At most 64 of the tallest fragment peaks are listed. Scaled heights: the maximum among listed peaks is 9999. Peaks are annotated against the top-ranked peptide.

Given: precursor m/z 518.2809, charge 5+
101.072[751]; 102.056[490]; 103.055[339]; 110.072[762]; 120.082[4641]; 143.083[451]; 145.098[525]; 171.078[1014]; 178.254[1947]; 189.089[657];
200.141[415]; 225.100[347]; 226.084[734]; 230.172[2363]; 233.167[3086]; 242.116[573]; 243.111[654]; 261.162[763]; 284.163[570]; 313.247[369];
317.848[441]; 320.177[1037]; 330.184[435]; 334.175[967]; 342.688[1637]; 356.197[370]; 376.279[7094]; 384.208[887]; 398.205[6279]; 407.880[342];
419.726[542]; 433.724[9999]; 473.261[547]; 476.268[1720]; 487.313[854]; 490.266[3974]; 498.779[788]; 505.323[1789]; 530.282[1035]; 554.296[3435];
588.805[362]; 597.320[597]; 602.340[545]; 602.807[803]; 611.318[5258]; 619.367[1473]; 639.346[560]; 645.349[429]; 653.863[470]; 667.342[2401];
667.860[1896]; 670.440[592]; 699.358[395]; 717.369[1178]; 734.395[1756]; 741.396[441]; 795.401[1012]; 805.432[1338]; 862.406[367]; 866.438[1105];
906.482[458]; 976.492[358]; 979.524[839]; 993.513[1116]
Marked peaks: 376.279 [y1]; 505.323 [y2]; 619.367 [y3]; 734.395 [y4]; 805.432 [y5]; 906.482 [y6]; 993.513 [y7]; 473.261 [b2]; 530.282 [b3]; 667.342 [b4]; 334.175 [b4^2]; 795.401 [b5]; 398.205 [b5^2]; 866.438 [b6]; 433.724 [b6^2]; 979.524 [b7]; 490.266 [b7^2]; 554.296 [b8^2]; 611.318 [b9^2]; 667.860 [b10^2]; 741.396 [b11^2]; 487.313 [y2-H2O]; 602.340 [y3-NH3]; 717.369 [y4-NH3]; 976.492 [y7-NH3]; 602.807 [b9-NH3^2]; 639.346 [a4]; 171.078 [int. ST-H2O]; 189.089 [int. ST]; 233.167 [int. IF-CO]; 243.111 [int. QN]; 261.162 [int. IF]; 356.197 [int. IQN]; 101.072 [imm(Q)]; 102.056 [imm(E)]; 110.072 [imm(H)]; 120.082 [imm(F)]; 230.172 [tag ion]
Candidate peptides:
1. (+229.16)-NEGHQAIQNIFISTADNEK(+229.16) (99%)
Modified residues: a TMT 6/10/11-plex tag on the N-terminus and a TMT 6/10/11-plex tag on K19
Calculated monoisotopic mass: 2586.3444 Da
Bonds covered: 17 of 18
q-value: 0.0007
Protein's organism: Desulfitobacterium hafniense
Measured neutral mass: 2586.368 Da
Order not fixed by the main ion series: N1-E2

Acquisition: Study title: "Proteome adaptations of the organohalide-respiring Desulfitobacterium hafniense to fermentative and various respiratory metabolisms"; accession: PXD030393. The sample was obtained from Desulfitobacterium hafniense DCB-2. Sample details: strain: DCB-2; material: cells; extract: OFF-Gel peptide fraction; fraction: 03. Enzyme used for proteolysis: trypsin. Spectra were recorded on Orbitrap Fusion Lumos using HCD fragmentation.